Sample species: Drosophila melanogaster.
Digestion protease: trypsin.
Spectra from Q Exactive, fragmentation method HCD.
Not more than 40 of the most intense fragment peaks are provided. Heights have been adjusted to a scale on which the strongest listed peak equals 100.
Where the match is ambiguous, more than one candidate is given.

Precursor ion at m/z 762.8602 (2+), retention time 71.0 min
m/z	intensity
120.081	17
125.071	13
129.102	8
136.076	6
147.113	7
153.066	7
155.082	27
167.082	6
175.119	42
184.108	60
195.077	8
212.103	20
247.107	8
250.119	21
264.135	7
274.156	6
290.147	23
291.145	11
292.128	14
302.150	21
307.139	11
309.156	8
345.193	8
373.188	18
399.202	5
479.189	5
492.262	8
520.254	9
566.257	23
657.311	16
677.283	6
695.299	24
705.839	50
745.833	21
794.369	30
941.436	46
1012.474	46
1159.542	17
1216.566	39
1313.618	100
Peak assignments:
mz,ion
175.119,y_1 +R
290.147,y_2 +D
566.257,y_4 +FE
695.299,y_5 +E
794.369,y_6 +V
941.436,y_7 +F
1012.474,y_8 +A
1159.542,y_9 +F
1216.566,y_10 +G
1313.618,y_11 +P
657.311,y_11^2+
705.839,y_12^2+ +P
212.103,b_2 +NP
309.156,b_3 +P
677.283,y_5-H2O
195.077,b_2-NH3
291.145,b_3-H2O
292.128,b_3-NH3
184.108,a_2
155.082,int. PG
302.150,int. PGF
373.188,int. PGFA
399.202,int. PPGF
520.254,int. PGFAF
120.081,immonium F
Top candidate: NPPGFAFVEFEDR
ID confidence: very strong, 99%
Elemental formula: C71H97N17O21
Explained intensity: 83%
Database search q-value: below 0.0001
Neutral mass: 1523.706 Da
Order not fixed by the main ion series: F10-E11